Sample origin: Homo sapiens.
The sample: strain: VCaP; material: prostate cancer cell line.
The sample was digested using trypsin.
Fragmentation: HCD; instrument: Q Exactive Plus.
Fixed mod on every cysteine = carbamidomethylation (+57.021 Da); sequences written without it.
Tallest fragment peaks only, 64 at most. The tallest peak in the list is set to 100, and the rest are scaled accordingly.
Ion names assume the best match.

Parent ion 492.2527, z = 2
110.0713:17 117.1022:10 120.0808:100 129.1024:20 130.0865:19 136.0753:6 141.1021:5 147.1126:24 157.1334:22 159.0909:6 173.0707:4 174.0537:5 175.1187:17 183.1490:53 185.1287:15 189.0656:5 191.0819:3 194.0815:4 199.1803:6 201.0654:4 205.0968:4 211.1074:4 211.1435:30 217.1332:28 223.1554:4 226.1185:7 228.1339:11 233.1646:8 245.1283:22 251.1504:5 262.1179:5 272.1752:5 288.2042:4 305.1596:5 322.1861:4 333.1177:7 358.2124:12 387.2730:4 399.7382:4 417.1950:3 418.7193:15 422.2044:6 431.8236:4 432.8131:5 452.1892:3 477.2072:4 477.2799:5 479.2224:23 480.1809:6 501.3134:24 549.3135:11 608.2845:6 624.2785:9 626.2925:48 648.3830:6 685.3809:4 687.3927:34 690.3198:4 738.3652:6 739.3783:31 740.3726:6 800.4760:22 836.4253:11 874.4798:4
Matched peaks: 147.11: y1; 422.20: y3; 479.22: y4; 626.29: y5; 739.38: y6; 836.43: y7; 418.72: y7(2+); 245.13: b2; 358.21: b3; 129.10: y1-H2O; 130.09: y1-NH3; 217.13: a2; 183.15: PL-CO internal; 205.10: FG internal; 211.14: PL internal; 262.12: FGG internal; 333.12: GGW(diox) internal; 690.32: PLFGGW(diox) internal; 120.08: imm(F); 159.09: imm(W)
Best candidate: FPLFGGW(diox)K
Match confidence: 0.90
Mods: dioxidation on W7; Elemental formula: C50H66N10O11; Monoisotopic mass: 982.4913 Da; Share of listed intensity explained: 57%; Bond coverage: 6 of 7; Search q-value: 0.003; Protein match: Dolichyl-diphosphooligosaccharide--protein glycosyltransferase subunit 1 (RPN1, P04843); Location: 320-327; Taxon: Homo sapiens; Observed mass: 982.491 Da; Order taken from the database: G6-W7